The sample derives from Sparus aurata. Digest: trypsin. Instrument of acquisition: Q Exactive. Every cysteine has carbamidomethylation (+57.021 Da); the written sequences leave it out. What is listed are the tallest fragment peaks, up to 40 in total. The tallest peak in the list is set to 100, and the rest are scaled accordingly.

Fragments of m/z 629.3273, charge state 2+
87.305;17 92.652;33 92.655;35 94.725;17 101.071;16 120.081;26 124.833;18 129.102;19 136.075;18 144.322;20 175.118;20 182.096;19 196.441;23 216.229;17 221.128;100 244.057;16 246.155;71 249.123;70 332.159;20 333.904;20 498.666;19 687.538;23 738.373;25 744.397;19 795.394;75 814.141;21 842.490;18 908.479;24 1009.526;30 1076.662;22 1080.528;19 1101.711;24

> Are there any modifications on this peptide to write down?
No, there is none to report.

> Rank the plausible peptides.
1. TFTLGTLYDAR (99%)

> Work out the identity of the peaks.
221.128: a2; 795.394: y7; 246.155: y2; 249.123: b2; 1009.526: y9; 120.081: Imm-F; 738.373: y6; 908.479: y8; 175.118: y1; 332.159: b3-H2O; 136.075: Imm-Y

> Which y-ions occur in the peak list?
y1, y2, y6, y7, y8 and y9.